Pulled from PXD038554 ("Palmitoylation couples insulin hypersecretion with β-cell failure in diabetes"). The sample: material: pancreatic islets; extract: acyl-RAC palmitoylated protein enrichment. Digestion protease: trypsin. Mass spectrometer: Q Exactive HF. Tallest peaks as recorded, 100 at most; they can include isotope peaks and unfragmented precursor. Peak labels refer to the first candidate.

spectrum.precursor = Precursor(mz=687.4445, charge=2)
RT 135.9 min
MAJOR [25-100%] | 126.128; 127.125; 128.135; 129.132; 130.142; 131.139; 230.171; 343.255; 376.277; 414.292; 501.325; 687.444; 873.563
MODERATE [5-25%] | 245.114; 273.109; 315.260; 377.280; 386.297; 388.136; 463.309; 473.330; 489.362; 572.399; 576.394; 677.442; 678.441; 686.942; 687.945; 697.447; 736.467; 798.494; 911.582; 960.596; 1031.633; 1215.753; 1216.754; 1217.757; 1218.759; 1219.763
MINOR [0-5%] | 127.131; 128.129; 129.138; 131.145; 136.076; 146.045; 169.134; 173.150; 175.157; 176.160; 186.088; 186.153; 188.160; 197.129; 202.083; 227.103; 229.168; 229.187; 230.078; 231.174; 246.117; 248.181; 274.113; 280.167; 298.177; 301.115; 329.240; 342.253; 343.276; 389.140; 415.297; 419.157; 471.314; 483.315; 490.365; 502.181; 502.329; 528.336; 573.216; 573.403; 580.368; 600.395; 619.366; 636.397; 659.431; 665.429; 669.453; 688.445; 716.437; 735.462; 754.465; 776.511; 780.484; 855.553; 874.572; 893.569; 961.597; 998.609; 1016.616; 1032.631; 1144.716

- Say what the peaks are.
  y1 at 376.277 | y2 at 463.309 | y3 at 576.394 | y4 at 677.442 | y5 at 776.511 | y6 at 873.563 | y7 at 960.596 | y8 at 1031.633 | b1 at 343.255 | b2 at 414.292 | b3 at 501.325 | b5 at 697.447 | b6 at 798.494 | b7 at 911.582 | b8 at 998.609 | y4-18 at 659.431 | y6-18 at 855.553 | b3-18 at 483.315 | b4-18 at 580.368 | b6-18 at 780.484 | b7-18 at 893.569 | a1 at 315.260 | a2 at 386.297 | a3 at 473.330 | a5 at 669.453 | precursor(2+) at 687.444 | int(PV-28) at 169.134 | int(PV) at 197.129 | int(PVT-18) at 280.167 | int(PVT) at 298.177 | tag ion at 230.171 | reporter ion at 126.128 | reporter ion at 127.125 | reporter ion at 127.131 | reporter ion at 128.129 | reporter ion at 128.135 | reporter ion at 129.132 | reporter ion at 129.138 | reporter ion at 130.142 | reporter ion at 131.139 | reporter ion at 131.145 | tag ion isotope at 231.174 | y1 isotope at 377.280 | b2 isotope at 415.297 | b3 isotope at 502.329 | y4 isotope at 678.441 | precursor(2+) isotope at 687.945 | precursor(2+) 2nd isotope at 688.445 | y6 isotope at 874.572 | y7 isotope at 961.597 | y8 isotope at 1032.631

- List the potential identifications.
  [+229.1629]-LASPVTLSK[+229.1629] (very strong)